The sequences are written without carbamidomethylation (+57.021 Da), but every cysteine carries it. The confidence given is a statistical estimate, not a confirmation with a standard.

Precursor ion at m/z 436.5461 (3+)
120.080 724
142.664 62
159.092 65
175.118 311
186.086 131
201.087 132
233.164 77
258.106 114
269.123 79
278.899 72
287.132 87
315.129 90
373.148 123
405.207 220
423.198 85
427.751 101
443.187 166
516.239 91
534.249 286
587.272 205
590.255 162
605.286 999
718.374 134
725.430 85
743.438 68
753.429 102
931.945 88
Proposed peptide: GGAEQFIAETER (99%)
PTMs: none
Calculated monoisotopic mass: 1306.6153 Da
Source protein: T-complex protein 1 subunit eta (cct-7, Q9TZS5)
Measured neutral mass: 1306.616 Da
Order not shown by the fragments: G1-A3, T10-E11
What each peak is: 175.118 [y1+], 405.207 [y3+], 534.249 [y4+], 605.286 [y5+], 718.374 [y6+], 186.086 [b3+], 315.129 [b4+], 443.187 [b5+], 590.255 [b6+], 287.132 [y2-NH3+], 516.239 [y4-H2O+], 587.272 [y5-H2O+], 201.087 [internal-AE], 258.106 [internal-EQ], 120.080 [imm(F)]

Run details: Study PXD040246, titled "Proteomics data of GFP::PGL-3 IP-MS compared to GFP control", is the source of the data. In terms of species, the sample is from Caenorhabditis elegans. The sample: material: embryos; treatment: heat stress (26 °C); extract: GFP-Trap immunoprecipitation. Proteolysis was carried out with trypsin. The peptide ions were fragmented by HCD; the mass spectrometer was Orbitrap Exploris 480.